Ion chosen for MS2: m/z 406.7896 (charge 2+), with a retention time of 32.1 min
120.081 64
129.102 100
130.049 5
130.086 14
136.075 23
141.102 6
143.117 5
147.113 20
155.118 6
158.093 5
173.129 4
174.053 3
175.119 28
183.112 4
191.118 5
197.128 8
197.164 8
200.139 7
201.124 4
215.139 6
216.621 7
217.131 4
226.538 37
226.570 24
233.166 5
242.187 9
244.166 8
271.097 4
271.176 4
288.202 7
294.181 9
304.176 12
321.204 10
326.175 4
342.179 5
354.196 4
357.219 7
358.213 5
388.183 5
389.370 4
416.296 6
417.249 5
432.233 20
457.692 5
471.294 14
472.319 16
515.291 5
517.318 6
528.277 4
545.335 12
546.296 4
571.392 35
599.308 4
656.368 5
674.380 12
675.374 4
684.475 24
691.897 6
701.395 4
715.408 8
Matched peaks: 175.119 [y1] | 288.202 [y2] | 472.319 [y4] | 571.392 [y5] | 684.475 [y6] | 242.187 [b2] | 158.093 [y1-NH3] | 271.176 [y2-NH3]
Best candidate: KLVAIIR
Match confidence: high, 95%
Modifications: none
Chemical formula: C38H73N11O8
Intensity explained: 18%
Backbone bonds with an ion: 5 of 6
Protein's organism: Fervidobacterium changbaicum
Precursor neutral mass: 811.565 Da

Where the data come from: In terms of species, the sample is from Fervidobacterium changbaicum. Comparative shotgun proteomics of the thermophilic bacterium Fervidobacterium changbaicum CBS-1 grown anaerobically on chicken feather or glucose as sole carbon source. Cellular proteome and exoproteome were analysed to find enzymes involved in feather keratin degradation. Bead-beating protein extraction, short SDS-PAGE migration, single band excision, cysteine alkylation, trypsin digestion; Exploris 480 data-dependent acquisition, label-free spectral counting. Experimental condition: strain: CBS-1; genome: CP026721. Proteolysis: trypsin. Run on Orbitrap Exploris 480.